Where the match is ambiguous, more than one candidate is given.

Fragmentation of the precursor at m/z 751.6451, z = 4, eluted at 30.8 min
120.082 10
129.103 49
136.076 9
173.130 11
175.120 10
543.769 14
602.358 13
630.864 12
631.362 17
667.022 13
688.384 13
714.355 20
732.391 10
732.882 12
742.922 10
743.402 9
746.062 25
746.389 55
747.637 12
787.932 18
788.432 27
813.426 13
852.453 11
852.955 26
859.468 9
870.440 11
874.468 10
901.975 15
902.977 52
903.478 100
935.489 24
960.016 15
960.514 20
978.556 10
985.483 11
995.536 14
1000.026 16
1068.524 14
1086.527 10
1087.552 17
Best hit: NVRDTQVGDTITEAENPALFALPGYRR
Confidence: 90%
Competing matches: none
Mods: none | Elemental formula: C130H207N39O43 | Monoisotopic mass: 3002.5210 Da | Precursor mass error: +10.1 ppm | Explained intensity: 50% | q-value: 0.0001 | Measured neutral mass: 3002.551 Da
Peak identities:
120.082 10 imm(F)
129.103 49 unassigned
136.076 9 imm(Y)
173.130 11 unassigned
175.120 10 y(1)
543.769 14 b(10)++
602.358 13 unassigned
630.864 12 y(11)++
631.362 17 y(11)++ isotope
667.022 13 unassigned
688.384 13 unassigned
714.355 20 b(6)
732.391 10 unassigned
732.882 12 unassigned
742.922 10 unassigned
743.402 9 y(13)-H2O++
746.062 25 unassigned
746.389 55 unassigned
747.637 12 unassigned
787.932 18 y(14)++
788.432 27 y(14)++ isotope
813.426 13 b(7)
852.453 11 y(15)++
852.955 26 unassigned
859.468 9 unassigned
870.440 11 b(8)
874.468 10 unassigned
901.975 15 unassigned
902.977 52 y(16)++
903.478 100 y(16)++ isotope
935.489 24 unassigned
960.016 15 unassigned
960.514 20 unassigned
978.556 10 unassigned
985.483 11 b(9)
995.536 14 unassigned
1000.026 16 unassigned
1068.524 14 b(10)-H2O
1086.527 10 b(10)
1087.552 17 y(20)-NH3++

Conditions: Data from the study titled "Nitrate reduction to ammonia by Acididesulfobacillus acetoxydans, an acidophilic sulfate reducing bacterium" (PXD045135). This sample is of Acididesulfobacillus acetoxydans origin. Experimental condition: strain: DSM 29876; material: cells; medium: anoxic basal medium with glycerol and yeast extract; time: mid-exponential phase; treatment: sulfate as electron acceptor (20 mM sulfate). Protein cleavage by trypsin. Tandem mass spectra were obtained on Orbitrap Exploris 480 by means of HCD fragmentation.